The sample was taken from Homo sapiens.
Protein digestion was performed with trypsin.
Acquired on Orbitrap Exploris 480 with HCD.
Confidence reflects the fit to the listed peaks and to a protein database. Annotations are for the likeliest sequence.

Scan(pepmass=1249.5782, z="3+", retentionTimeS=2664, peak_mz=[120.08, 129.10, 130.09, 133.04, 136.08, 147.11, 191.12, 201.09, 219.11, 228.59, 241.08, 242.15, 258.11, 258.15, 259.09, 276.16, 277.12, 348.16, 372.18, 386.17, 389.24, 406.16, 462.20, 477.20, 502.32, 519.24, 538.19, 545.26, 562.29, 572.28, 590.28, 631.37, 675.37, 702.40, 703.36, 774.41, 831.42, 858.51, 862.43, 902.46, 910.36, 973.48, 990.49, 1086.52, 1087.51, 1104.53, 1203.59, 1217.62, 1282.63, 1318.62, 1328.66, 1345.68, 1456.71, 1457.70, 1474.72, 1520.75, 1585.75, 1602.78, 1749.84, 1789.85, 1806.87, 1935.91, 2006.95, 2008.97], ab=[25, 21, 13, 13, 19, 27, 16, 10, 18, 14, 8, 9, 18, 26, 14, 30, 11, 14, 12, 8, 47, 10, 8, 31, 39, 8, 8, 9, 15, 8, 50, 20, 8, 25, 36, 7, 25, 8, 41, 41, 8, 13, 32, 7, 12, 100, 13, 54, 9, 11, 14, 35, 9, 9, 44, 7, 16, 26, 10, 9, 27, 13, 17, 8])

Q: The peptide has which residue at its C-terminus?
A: K = lysine.

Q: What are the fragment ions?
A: 120.08: Imm-F | 129.10: y1-H2O+ | 130.09: y1-NH3+ | 133.04: Imm-C(cam) | 136.08: Imm-Y | 147.11: y1+ | 191.12: a2+ | 201.09: internal-AE | 219.11: b2+ | 241.08: internal-EE-H2O | 242.15: internal-LQ | 258.11: internal-QE | 258.15: y2-H2O+ | 259.09: internal-EE | 276.16: y2+ | 277.12: internal-FE | 348.16: b3+ | 372.18: internal-EEL | 386.17: internal-QEQ | 389.24: y3+ | 406.16: internal-FEE | 462.20: internal-EGFQ | 477.20: b4+ | 502.32: y4+ | 519.24: internal-FEEL | 538.19: internal-VDYC(+57.02) | 562.29: a5+ | 572.28: b5-H2O+ | 590.28: b5+ | 631.37: y5+ | 675.37: a6+ | 702.40: y6+ | 703.36: b6+ | 831.42: b7+ | 862.43: y7+ | 902.46: b8+ | 990.49: y8+ | 1086.52: b10-H2O+ | 1203.59: b11+ | 1217.62: y10+ | 1318.62: b12+ | 1328.66: y11-NH3+ | 1345.68: y11+ | 1456.71: y12-H2O+ | 1457.70: y12-NH3+ | 1474.72: y12+ | 1585.75: y13-NH3+ | 1602.78: y13+ | 1749.84: y14+ | 1789.85: y15-NH3+ | 1806.87: y15+ | 1935.91: y16+ | 2006.95: y17+

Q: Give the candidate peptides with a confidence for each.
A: AFEELLQASDVDYC(+57.02)VAEGFQEQLNQC(+57.02)AELLEK
Assignment confidence: secure

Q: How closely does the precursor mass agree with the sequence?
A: Compared with the calculated m/z (1249.5782), the error amounts to 0.0 ppm.

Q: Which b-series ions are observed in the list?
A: b2, b3, b4, b5, b6, b7, b8, b11 and b12.

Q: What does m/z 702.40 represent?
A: m/z 702.40 is identified as y6+, representing the last 6 residues (AELLEK), charge 1+.

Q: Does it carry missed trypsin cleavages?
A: None were missed.